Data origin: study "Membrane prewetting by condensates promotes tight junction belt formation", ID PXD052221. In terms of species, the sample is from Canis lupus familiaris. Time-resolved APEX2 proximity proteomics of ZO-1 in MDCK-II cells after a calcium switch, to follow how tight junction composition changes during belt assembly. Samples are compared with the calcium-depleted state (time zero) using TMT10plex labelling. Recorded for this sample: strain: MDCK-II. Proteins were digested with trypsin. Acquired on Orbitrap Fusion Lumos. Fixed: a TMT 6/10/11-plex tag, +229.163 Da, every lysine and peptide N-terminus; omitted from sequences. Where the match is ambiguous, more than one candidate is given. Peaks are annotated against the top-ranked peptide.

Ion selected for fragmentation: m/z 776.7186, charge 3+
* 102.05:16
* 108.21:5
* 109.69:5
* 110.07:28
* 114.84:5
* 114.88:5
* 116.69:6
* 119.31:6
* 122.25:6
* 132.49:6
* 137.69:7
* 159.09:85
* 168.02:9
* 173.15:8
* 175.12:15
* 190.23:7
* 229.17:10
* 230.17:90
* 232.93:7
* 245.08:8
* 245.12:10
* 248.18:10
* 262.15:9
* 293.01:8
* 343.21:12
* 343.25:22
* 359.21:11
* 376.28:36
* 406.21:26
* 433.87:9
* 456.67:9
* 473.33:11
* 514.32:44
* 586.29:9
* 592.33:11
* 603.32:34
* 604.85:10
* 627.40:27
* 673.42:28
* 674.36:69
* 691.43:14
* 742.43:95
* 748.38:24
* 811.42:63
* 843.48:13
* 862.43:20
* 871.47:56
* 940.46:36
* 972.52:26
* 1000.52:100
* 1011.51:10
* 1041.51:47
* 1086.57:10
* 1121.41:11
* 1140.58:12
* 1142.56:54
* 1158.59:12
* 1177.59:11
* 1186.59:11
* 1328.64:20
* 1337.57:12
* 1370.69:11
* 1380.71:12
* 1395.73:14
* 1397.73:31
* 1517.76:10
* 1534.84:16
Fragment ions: immonium E 102.05; immonium H 110.07; immonium W 159.09; y1 175.12; tag ion 230.17; int DE 245.08; y2-17 245.12; y2 262.15; y3-18 343.21; b1 343.25; y7^2 406.21; b3 514.32; y5-17 586.29; y5 603.32; b4 627.40; y6 674.36; b5 742.43; y7 811.42; a6 843.48; b6 871.47; y8 940.46; a7 972.52; b7 1000.52; y9 1041.51; y10 1142.56; b8 1186.59; y11 1328.64
Suggested sequence: LGNLDEEWTTEHANQVSR [near certain]
Modified residues: only the fixed ones
Molecular formula: C96[13C]4H155N28[15N]O35
Precursor mass error: -0.2 ppm
Intensity explained: 69%
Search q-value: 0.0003
Measured neutral mass: 2327.134 Da